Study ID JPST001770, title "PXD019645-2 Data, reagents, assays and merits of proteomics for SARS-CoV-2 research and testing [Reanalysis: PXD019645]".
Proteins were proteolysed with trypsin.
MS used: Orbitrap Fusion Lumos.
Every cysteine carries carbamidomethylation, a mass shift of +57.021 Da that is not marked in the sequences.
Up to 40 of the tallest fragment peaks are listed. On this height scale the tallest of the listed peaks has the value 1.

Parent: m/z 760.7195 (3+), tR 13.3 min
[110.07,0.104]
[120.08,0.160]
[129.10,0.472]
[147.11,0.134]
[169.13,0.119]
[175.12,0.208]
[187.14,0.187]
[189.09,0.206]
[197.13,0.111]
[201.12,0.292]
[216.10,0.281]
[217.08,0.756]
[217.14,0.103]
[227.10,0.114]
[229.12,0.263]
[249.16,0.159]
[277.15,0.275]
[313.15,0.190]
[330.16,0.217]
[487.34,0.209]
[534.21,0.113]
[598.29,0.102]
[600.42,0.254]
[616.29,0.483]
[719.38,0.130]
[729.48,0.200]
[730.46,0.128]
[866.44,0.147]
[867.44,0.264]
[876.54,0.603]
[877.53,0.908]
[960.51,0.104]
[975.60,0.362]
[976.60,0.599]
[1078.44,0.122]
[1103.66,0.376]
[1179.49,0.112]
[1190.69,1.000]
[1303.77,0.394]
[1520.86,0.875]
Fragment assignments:
mz,ion
147.11,y1 +K
719.38,y6
960.51,y8 +LQ
249.16,b5^2
129.10,y1-18
197.13,b2-18
187.14,a2
120.08,immonium F
Sequence: TLKPGTM[Oxidation]MPEAFLQEAQIMK, probability 30% / TLKPGTMM[Oxidation]PEAFLQEAQIMK, probability 25% / anything else, probability 45%
Too few site-determining ions to place the modification firmly.
Neutral mass: 2279.137 Da